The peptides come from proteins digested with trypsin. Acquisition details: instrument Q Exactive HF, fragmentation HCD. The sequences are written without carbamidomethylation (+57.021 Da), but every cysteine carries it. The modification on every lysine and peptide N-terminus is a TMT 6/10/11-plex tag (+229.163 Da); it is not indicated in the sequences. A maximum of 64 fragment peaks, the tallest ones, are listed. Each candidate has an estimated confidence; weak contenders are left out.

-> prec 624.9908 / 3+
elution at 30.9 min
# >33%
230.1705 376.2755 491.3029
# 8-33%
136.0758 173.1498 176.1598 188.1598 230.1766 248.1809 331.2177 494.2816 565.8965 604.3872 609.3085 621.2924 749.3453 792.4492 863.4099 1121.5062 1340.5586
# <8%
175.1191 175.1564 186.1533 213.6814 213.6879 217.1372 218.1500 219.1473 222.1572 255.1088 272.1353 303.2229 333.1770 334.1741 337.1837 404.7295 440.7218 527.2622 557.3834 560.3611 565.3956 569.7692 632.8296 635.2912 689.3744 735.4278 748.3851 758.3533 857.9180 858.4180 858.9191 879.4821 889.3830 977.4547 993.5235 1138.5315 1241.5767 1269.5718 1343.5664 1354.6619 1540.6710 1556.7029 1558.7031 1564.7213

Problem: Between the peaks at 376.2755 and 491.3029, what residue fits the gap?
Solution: Difference 115.0274, in line with aspartate (D) (residue mass 115.0269).

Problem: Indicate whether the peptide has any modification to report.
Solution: The answer is no.

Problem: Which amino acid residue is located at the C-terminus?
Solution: The residue is lysine (K).

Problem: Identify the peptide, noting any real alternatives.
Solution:
  TYDRDNSGMIDK (prob. 99%)

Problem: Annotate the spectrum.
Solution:
y1+: 376.2755
y2+: 491.3029
y3+: 604.3872
y4+: 735.4278
y5+: 792.4492
y6+: 879.4821
y7+: 993.5235
y9++: 632.8296
b1+: 331.2177
b2+: 494.2816
b3+: 609.3085
b5++: 440.7218
b8+: 1138.5315
b8++: 569.7692
b9+: 1269.5718
b9++: 635.2912
b11++: 749.3453
b4-NH3+: 748.3851
b5-NH3+: 863.4099
b6-NH3+: 977.4547
b8-NH3+: 1121.5062
a1+: 303.2229
a9+: 1241.5767
int(DR): 272.1353
immonium Y: 136.0758
whole tag: 230.1705

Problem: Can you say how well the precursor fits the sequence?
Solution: The error is +2.8 ppm, given a calculated m/z of 624.9890.

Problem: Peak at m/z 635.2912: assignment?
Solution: The peak at m/z 635.2912 comes from b9++, that is, the first 9 residues (TYDRDNSGM), charge 2+.

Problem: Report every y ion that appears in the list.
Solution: y1, y2, y3, y4, y5, y6, y7 and y9.

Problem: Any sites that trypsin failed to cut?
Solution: 1; cleavage was missed after R4.